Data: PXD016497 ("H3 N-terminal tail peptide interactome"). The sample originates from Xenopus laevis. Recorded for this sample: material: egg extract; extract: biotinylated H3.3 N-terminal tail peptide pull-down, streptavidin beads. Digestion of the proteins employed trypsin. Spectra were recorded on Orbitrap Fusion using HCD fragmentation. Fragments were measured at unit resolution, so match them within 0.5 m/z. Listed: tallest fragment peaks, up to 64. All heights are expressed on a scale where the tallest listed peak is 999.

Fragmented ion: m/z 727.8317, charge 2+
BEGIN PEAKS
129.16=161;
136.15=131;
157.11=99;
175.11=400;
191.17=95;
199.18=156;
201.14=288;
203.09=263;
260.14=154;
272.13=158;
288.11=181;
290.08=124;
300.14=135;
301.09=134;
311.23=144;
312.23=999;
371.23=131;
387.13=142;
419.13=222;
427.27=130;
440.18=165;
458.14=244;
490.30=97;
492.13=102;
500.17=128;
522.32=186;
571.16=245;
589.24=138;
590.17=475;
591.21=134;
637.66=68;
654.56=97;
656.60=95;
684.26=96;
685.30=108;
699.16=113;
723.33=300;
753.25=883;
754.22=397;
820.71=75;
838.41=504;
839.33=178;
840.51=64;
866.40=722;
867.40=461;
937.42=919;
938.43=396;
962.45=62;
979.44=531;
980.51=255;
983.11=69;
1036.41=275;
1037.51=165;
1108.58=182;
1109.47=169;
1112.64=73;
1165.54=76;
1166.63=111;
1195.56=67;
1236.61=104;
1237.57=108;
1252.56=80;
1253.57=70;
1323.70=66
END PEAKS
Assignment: SDGSELLYYDHR
Conf.: 0.99
Modifications: none | Chemical formula: C63H91N17O23 | Monoisotopic mass: 1453.6474 Da | Mass error: +1.0 ppm | Cleavages seen: 9 of 11 | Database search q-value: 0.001 | Order taken from the database: S1-D2, H11-R12
Peak assignments:
BEGIN PEAKS
129.16=161 = ?;
136.15=131 = Imm-Y;
157.11=99 = y(1)-18;
175.11=400 = y(1) or a(2);
191.17=95 = ?;
199.18=156 = ?;
201.14=288 = ?;
203.09=263 = b(2);
260.14=154 = b(3);
272.13=158 = ?;
288.11=181 = ?;
290.08=124 = ?;
300.14=135 = ?;
301.09=134 = ?;
311.23=144 = ?;
312.23=999 = y(2);
371.23=131 = ?;
387.13=142 = ?;
419.13=222 = ?;
427.27=130 = y(3);
440.18=165 = ?;
458.14=244 = b(5)-18;
490.30=97 = y(7)^2;
492.13=102 = ?;
500.17=128 = ?;
522.32=186 = ?;
571.16=245 = b(6)-18;
589.24=138 = b(6);
590.17=475 = y(4);
591.21=134 = y(4) 13C;
637.66=68 = ?;
654.56=97 = ?;
656.60=95 = ?;
684.26=96 = b(7)-18 or y(11)^2;
685.30=108 = ?;
699.16=113 = ?;
723.33=300 = ?;
753.25=883 = y(5);
754.22=397 = y(5) 13C;
820.71=75 = ?;
838.41=504 = ?;
839.33=178 = ?;
840.51=64 = ?;
866.40=722 = y(6);
867.40=461 = y(6) 13C;
937.42=919 = ?;
938.43=396 = ?;
962.45=62 = y(7)-17;
979.44=531 = y(7);
980.51=255 = y(7) 13C;
983.11=69 = ?;
1036.41=275 = ?;
1037.51=165 = ?;
1108.58=182 = y(8);
1109.47=169 = ?;
1112.64=73 = ?;
1165.54=76 = ?;
1166.63=111 = ?;
1195.56=67 = y(9);
1236.61=104 = ?;
1237.57=108 = ?;
1252.56=80 = y(10);
1253.57=70 = y(10) 13C;
1323.70=66 = ?
END PEAKS